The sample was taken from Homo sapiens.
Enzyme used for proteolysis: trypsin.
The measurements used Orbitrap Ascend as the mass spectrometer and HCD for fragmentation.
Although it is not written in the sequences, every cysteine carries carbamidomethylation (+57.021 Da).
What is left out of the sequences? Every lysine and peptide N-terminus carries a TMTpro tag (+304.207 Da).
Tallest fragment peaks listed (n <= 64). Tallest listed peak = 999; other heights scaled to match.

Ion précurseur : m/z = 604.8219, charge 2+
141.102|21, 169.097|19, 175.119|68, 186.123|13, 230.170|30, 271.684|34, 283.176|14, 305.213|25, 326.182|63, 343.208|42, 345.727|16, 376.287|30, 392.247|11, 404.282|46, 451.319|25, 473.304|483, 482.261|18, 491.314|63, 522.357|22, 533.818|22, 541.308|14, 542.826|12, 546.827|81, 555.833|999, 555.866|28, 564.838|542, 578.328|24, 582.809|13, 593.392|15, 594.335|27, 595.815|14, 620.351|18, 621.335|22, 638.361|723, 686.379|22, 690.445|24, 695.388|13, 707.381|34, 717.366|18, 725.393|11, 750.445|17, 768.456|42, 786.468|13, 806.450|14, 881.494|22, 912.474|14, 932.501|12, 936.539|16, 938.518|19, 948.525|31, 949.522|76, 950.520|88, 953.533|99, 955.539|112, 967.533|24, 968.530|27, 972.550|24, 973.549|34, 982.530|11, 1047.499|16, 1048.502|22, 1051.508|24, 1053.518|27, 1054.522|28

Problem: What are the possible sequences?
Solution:
1) VS[Phospho]PPTPAR: 99%

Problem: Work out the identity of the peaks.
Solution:
141.102 PA-CO internal
169.097 PA internal
175.119 y_1
305.213 cleaved tag
326.182 y_3-NH3
343.208 y_3
376.287 a_1
404.282 b_1
473.304 b_2-H3PO4
541.308 y_5
555.833 parent-H3PO4^2
595.815 parent-H2O^2
620.351 y_6-H2O
621.335 y_6-NH3
638.361 y_6
707.381 y_7-H3PO4
768.456 b_5-H3PO4
936.539 b_7-H3PO4